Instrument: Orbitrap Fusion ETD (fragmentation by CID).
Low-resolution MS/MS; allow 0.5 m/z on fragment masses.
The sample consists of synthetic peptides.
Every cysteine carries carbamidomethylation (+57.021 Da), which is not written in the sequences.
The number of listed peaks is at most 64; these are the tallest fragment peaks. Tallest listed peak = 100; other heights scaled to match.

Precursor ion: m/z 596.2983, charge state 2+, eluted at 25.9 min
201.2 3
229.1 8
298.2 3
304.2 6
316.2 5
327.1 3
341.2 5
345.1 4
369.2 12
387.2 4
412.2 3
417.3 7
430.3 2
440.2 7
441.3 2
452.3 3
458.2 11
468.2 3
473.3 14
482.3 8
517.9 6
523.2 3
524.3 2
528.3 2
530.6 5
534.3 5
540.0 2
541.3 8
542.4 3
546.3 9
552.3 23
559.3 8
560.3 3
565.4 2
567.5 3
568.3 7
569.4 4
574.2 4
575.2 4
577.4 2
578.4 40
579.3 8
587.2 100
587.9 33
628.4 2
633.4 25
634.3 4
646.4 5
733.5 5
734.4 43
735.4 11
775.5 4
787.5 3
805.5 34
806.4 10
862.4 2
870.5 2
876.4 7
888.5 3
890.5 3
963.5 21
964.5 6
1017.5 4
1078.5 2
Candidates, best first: {"DSIAATSELER": 0.60, "DISAATSELER": 0.40}
Measured neutral mass: 1190.582 Da
Explained peaks for the leading candidate:
298.2: b3-H2O
304.2: y2
316.2: b3
369.2: b4-H2O
387.2: b4
417.3: y3
440.2: b5-H2O
441.3: b5-H2O 13C
458.2: b5
528.3: y4-H2O
541.3: b6-H2O
542.4: b6-H2O 13C
546.3: y4
559.3: b6
560.3: b6 13C
587.2: precursor-H2O^2
628.4: b7-H2O
633.4: y5
634.3: y5 13C
646.4: b7
734.4: y6
735.4: y6 13C
775.5: b8
787.5: y7-H2O
805.5: y7
806.4: y7 13C
870.5: b9-H2O
876.4: y8
888.5: b9
1017.5: b10